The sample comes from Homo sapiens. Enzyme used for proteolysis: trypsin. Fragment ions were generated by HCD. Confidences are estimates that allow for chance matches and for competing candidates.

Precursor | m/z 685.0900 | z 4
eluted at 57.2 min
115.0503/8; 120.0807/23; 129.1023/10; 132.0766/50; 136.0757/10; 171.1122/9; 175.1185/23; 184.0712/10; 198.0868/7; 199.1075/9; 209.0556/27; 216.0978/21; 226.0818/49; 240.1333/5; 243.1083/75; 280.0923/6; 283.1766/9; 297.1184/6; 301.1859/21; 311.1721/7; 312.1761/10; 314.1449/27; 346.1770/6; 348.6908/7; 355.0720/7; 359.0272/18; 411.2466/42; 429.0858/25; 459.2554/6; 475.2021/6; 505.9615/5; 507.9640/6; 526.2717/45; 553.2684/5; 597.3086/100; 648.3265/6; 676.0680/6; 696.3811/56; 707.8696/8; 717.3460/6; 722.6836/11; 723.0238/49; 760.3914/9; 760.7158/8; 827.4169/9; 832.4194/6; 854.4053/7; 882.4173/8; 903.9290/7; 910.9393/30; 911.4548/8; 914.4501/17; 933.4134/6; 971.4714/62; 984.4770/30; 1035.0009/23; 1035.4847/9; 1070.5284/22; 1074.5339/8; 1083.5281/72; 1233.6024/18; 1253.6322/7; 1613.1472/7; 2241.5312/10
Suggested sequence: KKFPEDGSAPYGARYVGSMVADVHR
How sure: 99%
Modified residues: none
Formula: C121H185N35O36S
Precursor error: -4.9 ppm
Protein: Fructose-1,6-bisphosphatase isozyme 2 (FBP2, O00757)
Taxon: Homo sapiens
Measured neutral mass: 2736.331 Da
Order not fixed by the main ion series: F3-R14
What each peak is: 120.0807 = imm. F, 129.1023 = b2^2+, 136.0757 = imm. Y, 175.1185 = y1, 198.0868 = internal GSA-H2O, 216.0978 = internal GSA, 312.1761 = y2, 348.6908 = y6^2+, 411.2466 = y3, 526.2717 = y4, 597.3086 = y5, 696.3811 = y6, 827.4169 = y7, 914.4501 = y8, 971.4714 = y9, 1070.5284 = y10, 1233.6024 = y11